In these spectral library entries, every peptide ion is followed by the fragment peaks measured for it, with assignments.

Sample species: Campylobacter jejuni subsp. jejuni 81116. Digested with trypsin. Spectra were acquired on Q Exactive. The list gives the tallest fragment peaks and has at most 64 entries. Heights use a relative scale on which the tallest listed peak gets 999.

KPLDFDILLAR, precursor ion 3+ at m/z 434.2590
102.0553 17
103.0544 37
110.0716 132
112.0870 46 immonium R-NH3
116.0726 135
118.0864 70
120.0810 371 immonium F
129.1019 170
130.0761 51
136.0758 52
143.1181 29
147.0925 54
155.0808 15
158.0923 175 y1-NH3
165.1384 27
169.1271 112
171.1118 22
175.1190 615 y1
183.1490 157
185.1530 275
187.1047 33
199.1805 160
201.1219 44
209.1278 29 b2-NH3
211.1396 120
213.1603 60
217.1164 45
223.1550 15
226.1252 477
229.1331 251
231.1719 35
235.1071 42 internal DF-CO
236.6641 15 y4(2+)
246.1558 376 y2
251.1493 34
263.1019 46 internal DF
298.2116 18 internal LLA
304.2028 48
321.2263 110 b3-H2O
326.1702 225 internal PLD
339.2208 218
342.2152 92 y3-NH3
359.2401 999 y3
378.1300 40 internal DFD
422.2391 89
436.2541 41 b4-H2O
445.2442 43
454.2663 221 b4
456.2843 56
472.3230 839 y4
491.2140 44 internal LDFD
585.4089 129 y5
588.2659 284 internal PLDFD
601.3312 165 b5
698.3486 113 b6-H2O
716.3608 638 b6
801.4453 78 a7
829.4435 229 b7
Match confidence: near certain

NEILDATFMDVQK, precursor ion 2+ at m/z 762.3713
102.0554 103 immonium E
110.0710 157
120.0809 229 immonium F
129.0972 277
130.0743 85
136.0758 166
143.0999 44
147.0984 180
155.0893 40
157.0849 58
159.0933 51
169.1301 207
171.1026 63
173.1245 78
175.1187 41
181.0710 45
183.1399 99
185.0934 104
187.1040 62
195.1073 31
199.1095 139
201.1159 49
209.1051 29
211.1388 90
213.1016 52
216.1024 235
226.1078 257
229.1398 80
233.1349 34
235.1277 26
240.1230 29
244.1190 999
247.0911 26
249.1283 44
258.1440 95 y2-NH3
261.1275 68
271.1326 43
275.1651 63
294.1653 27
296.1551 30
300.1494 26
324.1560 129
329.1709 27
340.1601 93
357.1833 212
374.2381 58 y3
383.1908 28
437.2289 112
453.2424 52
489.2653 53 y4
620.3071 61 y5
663.8539 34
767.3734 44 y6
852.4779 42
868.4198 65 y7
874.4657 169
939.4546 57 y8
1054.4840 111 y9
1101.5944 42
1156.5734 30
1167.5670 108 y10
1280.6379 37
1284.6757 45
1326.6877 31
Match confidence: near certain

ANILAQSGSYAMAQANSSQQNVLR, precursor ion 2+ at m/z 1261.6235
101.0713 98 immonium Q
110.0715 186
120.0805 80
126.0551 89
129.1018 113
136.0758 115 immonium Y
138.0550 418
141.0657 68
168.0651 199
169.0593 115 b2-NH3
175.1185 228 y1
186.0867 846 b2
195.1127 54
200.1204 156
204.0865 153
227.1466 120
228.1274 60
244.1511 90
254.1492 68
271.1763 121 a3
288.2013 93 y2
299.1713 733 b3
313.1847 50 internal LAQ
318.1901 64
325.1860 65
342.1811 94
366.1485 131 internal YAM
370.2074 161
387.2703 61 y3
395.2275 73 b4-NH3
412.2545 250 b4
438.2697 62
455.2602 84 internal QNVL
466.2694 83 b5-NH3
483.2901 140 b5
486.2719 58
498.2685 58
501.3146 136 y4
527.2829 122
555.3248 68
583.3208 279
594.3274 77 b6-NH3
611.3461 69 b6
629.3732 141 y5
665.2876 74
682.3896 88
757.4348 113 y6
844.4569 226 y7
918.5131 211
926.4989 999
931.4962 297 y8
1023.0057 161
1045.5370 385 y9
1116.5704 556 y10
1244.6342 468 y11
1315.6708 825 y12
1446.7103 710 y13
1517.7518 638 y14
1680.7838 341 y15
1767.8276 225 y16
1824.8514 547 y17
1911.8918 775 y18
2039.9102 291
2110.9431 368
Match confidence: near certain